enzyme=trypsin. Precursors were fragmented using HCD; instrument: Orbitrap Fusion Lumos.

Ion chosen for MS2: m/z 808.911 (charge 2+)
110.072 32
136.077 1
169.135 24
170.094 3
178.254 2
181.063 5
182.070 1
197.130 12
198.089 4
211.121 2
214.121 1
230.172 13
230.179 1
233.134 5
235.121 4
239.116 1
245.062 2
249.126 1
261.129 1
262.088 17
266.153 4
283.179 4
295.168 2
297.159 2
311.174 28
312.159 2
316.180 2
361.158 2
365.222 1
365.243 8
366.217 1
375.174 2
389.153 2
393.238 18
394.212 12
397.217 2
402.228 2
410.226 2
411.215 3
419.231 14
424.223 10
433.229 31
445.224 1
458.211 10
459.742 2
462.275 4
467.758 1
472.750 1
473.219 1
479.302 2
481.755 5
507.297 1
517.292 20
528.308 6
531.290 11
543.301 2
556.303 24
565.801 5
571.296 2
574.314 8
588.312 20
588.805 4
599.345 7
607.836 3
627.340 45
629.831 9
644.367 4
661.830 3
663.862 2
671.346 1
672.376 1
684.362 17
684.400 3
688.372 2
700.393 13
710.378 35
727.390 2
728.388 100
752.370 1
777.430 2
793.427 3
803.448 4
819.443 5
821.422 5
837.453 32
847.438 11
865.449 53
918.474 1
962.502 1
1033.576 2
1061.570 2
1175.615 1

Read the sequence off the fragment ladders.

For precursor m/z 808.911 and charge 2+: neutral mass 1615.807 Da.

From the N-terminus, the b series, with one proton (1.007) as its origin:
b1 393.238: +392.231 = Y with the terminal +229.16
b2 556.303: +163.065 = Y
b3 627.340: +71.037 = A
b4 728.388: +101.048 = T
b5 865.449: +137.061 = H
b6 962.502: +97.053 = P
b7 1061.570: +99.068 = V
b8 1175.615: +114.045 = N
End of the b ladder to MH+ - H2O: 423.19 = unidentified residues

Sequence with mass gaps: [+229.1629]-YYATHPVN<gap 423.19>.

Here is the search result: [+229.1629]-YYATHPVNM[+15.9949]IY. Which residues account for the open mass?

423.19: M[+15.9949]IY, 423.183 by calculation
Calculated mass 1615.791 Da; observed 1615.807 Da.

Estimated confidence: 99%
Fragment assignments: imm H 110.072 | imm Y 136.077 | int PV-CO 169.135 | int PV 197.130 | int TH-CO 211.121 | int VN 214.121 | cleaved tag 230.172 | int M[+15.9949]I-CO 233.134 | int HP 235.121 | int TH 239.116 | int M[+15.9949]I 261.129 | int NM[+15.9949] 262.088 | y2 295.168 | int PVN 311.174 | int VNM[+15.9949] 361.158 | a1 365.243 | int NM[+15.9949]I 375.174 | b1 393.238 | b5-H2O++ 424.223 | b5++ 433.229 | y7++ 445.224 | int PVNM[+15.9949] 458.211 | b6-H2O++ 472.750 | int YATH 473.219 | b6++ 481.755 | a2 528.308 | b7++ 531.290 | b2 556.303 | int PVNM[+15.9949]I 571.296 | b8++ 588.312 | a3 599.345 | b3 627.340 | b9++ 661.830 | y6-CH4SO 688.372 | a4 700.393 | b4-H2O 710.378 | b4 728.388 | y6 752.370 | a5 837.453 | b5-H2O 847.438 | b5 865.449 | b6 962.502 | a7 1033.576 | b7 1061.570 | b8 1175.615